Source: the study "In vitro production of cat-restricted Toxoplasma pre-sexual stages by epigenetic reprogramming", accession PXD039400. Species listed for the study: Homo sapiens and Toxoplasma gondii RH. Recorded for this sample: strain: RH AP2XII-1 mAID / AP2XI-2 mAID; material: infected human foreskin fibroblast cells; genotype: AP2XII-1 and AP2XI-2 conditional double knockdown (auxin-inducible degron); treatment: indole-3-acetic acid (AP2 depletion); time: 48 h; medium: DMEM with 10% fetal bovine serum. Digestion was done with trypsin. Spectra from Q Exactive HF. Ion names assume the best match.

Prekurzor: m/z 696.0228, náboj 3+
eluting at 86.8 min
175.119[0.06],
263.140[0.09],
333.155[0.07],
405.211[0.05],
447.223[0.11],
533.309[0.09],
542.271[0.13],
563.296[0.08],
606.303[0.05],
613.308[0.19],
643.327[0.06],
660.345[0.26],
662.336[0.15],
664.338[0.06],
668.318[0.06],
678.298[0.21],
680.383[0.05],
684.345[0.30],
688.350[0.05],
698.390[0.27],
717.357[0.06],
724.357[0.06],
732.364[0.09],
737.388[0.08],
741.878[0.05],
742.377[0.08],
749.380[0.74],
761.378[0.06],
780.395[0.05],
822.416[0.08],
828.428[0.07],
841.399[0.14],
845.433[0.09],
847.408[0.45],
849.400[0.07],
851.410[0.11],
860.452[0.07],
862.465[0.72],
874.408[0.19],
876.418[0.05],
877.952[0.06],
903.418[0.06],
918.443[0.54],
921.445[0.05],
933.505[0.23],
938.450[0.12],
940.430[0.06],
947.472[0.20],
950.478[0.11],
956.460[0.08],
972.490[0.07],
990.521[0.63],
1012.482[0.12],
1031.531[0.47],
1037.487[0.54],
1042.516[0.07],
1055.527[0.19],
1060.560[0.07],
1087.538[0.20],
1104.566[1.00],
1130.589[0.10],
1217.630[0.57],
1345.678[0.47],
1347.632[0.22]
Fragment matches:
175.119,y1
405.211,y3
542.271,y4
613.308,y5
684.345,y6
847.408,y7
918.443,y8
1031.531,y9
1130.589,y10
1217.630,y11
1345.678,y12
741.878,y13^2+
333.155,b3
956.460,b9
1055.527,b10
737.388,b14^2+
664.338,y12-H2O^2+
851.410,b8-H2O
938.450,b9-H2O
947.472,b18-H2O^2+
742.377,y13^2+ 13C
Assignment: NAFVATHQSVLAYAAHTER, 99%
PTMs: none; Explained intensity: 37%; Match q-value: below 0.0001; Species: Toxoplasma gondii; Precursor neutral mass: 2085.047 Da; Stretches of unproven order: N1-F3, V4-T6, T17-E18
Probably mixed in: DAVNGAISEISGTR/2 at m/z 695.35, with y5 533.309, y7 749.380, y8 862.465, y9 933.505, y10 990.521, y11 1104.566